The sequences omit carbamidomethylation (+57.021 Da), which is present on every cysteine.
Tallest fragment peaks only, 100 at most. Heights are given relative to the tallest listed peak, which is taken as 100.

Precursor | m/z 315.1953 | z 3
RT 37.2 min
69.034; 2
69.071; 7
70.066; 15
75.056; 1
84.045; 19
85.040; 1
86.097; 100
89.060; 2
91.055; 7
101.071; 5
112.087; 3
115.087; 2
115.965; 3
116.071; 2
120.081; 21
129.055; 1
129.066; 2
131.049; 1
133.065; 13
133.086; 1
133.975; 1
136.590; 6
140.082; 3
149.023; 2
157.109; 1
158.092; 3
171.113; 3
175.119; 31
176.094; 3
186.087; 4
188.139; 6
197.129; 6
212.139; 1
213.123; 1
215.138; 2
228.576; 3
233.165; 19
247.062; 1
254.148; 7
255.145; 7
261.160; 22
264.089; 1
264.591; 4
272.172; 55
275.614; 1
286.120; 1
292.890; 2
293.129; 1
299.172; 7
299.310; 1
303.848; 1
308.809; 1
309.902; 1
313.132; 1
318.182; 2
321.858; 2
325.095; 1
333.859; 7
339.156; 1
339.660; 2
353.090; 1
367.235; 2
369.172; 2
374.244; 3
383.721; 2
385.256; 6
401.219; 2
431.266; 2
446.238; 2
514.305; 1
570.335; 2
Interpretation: LFIGQIPR
Probability: 98%
Theoretical neutral mass: 942.5651 Da
Precursor error: -1.1 ppm
Share of listed intensity explained: 73%
Protein match: CUGBP Elav-like family member 4 (CELF4, Q9BZC1)
Peak identities: 86.097 = immonium L/I; 272.172 = y2; 175.119 = y1; 261.160 = b2; 120.081 = immonium F; 84.045 = immonium Q-NH3; 233.165 = a2; 70.066 = immonium P; 255.145 = y2-NH3; 299.172 = int. IGQ; 385.256 = y3; 136.590 = y2++; 101.071 = immonium Q; 186.087 = int. GQ; 158.092 = y1-NH3; 171.113 = int. IG; 112.087 = immonium R-NH3; 374.244 = b3; 570.335 = y5; 318.182 = int. FIG; 431.266 = b4; 446.238 = int. FIGQ; 157.109 = y1-H2O

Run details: Taxon: Homo sapiens. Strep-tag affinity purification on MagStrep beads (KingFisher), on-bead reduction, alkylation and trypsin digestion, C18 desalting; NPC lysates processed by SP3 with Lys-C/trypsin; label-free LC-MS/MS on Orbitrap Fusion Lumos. Sample details: method: Orbitrap Fusion Lumos, label-free. Enzyme: trypsin. The technique used to fragment the peptides was HCD.